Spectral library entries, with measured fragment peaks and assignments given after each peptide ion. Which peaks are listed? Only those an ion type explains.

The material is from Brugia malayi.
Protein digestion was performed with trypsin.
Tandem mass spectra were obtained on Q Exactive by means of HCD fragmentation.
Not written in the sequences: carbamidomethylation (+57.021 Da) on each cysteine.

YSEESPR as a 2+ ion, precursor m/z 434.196
102.06 70 Imm-E
112.09 27 Imm-R-NH3
136.08 999 Imm-Y
158.09 45 y1-NH3
175.12 122 y1
189.09 56 int(SE-CO)
199.07 33 int(SE-H2O)
217.08 78 int(SE)
223.11 140 a2
233.09 29 b2-H2O
251.10 42 b2
255.14 150 y2-NH3
272.17 61 y2
342.18 24 y3-NH3
359.20 94 y3
470.24 31 y4-H2O
488.25 134 y4
599.28 30 y5-H2O
617.29 177 y5
686.31 25 y6-H2O
704.32 237 y6
Probability: 99%

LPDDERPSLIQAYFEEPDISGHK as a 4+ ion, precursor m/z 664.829
101.07 141 Imm-Q
102.06 247 Imm-E
110.07 500 Imm-H
120.08 999 Imm-F
129.10 162 y1-H2O
130.09 72 y1-NH3
136.08 800 Imm-Y
147.11 69 y1
167.08 50 int(PS-H2O)
167.09 68 int(GH-CO)
173.13 51 int(SL-CO)
183.15 55 a2
185.09 89 int(PS)
195.09 118 int(GH)
201.12 97 int(SL)
211.14 57 b2
213.09 203 int(PD)
241.08 71 int(EE-H2O)
249.12 69 int(FE-CO)
259.09 56 int(EE)
264.11 51 int(SGH-H2O)
266.16 88 y2-H2O
277.12 132 int(FE)
282.12 51 int(SGH)
284.17 90 y2
328.11 52 int(PDD)
377.20 225 y7++
428.22 158 y4
441.72 78 y8++
455.72 65 b8++
512.26 101 b9++
541.31 158 y5
568.80 50 b10++
632.83 116 b11++
656.33 86 y6
668.35 161 b12++
735.38 56 y7-H2O
749.88 102 b13++
753.39 496 y7
864.41 50 y8-H2O
882.43 104 y8
887.94 53 b15++
910.42 133 b8
1011.47 71 y9
1023.51 117 b9
1136.59 58 b10
1158.54 56 y10
Probability: 99%